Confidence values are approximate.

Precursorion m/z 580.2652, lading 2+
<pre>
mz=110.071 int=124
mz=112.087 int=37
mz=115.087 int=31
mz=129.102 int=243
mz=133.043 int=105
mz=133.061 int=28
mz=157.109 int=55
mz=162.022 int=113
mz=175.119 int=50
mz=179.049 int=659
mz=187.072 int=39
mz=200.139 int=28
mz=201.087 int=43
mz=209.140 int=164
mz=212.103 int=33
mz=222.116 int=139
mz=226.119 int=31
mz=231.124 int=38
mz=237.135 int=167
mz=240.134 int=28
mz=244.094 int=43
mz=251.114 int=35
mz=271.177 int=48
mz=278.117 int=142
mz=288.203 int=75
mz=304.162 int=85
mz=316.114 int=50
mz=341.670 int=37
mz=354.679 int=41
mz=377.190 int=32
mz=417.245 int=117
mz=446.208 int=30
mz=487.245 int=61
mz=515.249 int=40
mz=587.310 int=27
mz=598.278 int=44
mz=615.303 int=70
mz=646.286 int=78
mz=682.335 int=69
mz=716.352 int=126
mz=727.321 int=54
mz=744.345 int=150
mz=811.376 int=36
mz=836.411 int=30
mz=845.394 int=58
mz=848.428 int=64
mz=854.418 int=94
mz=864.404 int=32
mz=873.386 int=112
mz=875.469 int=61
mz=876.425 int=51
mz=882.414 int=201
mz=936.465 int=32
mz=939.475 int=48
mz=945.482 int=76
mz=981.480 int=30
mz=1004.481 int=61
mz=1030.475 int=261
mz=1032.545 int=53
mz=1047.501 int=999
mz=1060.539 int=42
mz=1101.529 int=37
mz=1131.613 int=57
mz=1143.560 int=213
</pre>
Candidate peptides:
  HVKMADEAVC[+57.0215] (confidence 99%)
Modified residues: carbamidomethylation on C10
Molecular formula: C47H78N14O16S2
Monoisotopic mass: 1158.5162 Da
Precursor error: -0.3 ppm
Share of listed intensity explained: 31%
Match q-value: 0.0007
From protein: Propionyl-CoA carboxylase alpha chain, mitochondrial (pcca-1, Q19842)
Species: Caenorhabditis elegans
Measured neutral mass: 1158.516 Da
What each peak is: {"179.05": "y1", "882.41": "b8", "237.14": "b2", "209.14": "a2", "278.12": "y2", "110.07": "immonium H", "133.04": "immonium C(cam)", "854.42": "a8", "682.34": "b6", "316.11": "int ADE", "341.67": "b6++", "811.38": "b7", "864.40": "b8-H2O", "981.48": "b9", "446.21": "int KMAD"}

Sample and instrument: The sample comes from Caenorhabditis elegans. Sample conditions: strain: syp-4::ha(ie29); gfp::cosa-1(meIs8); genotype: HA-tagged SYP-4, GFP-tagged COSA-1; material: meiotic nuclei from germline; time: young adult (48 hours after L1); medium: peptone-enriched nematode growth medium with E. coli OP50; treatment: bait: anti-HA antibody (SYP-4::HA); extract: anti-HA immunoprecipitation, in-gel digestion. The protein sample was treated with chymotrypsin for digestion.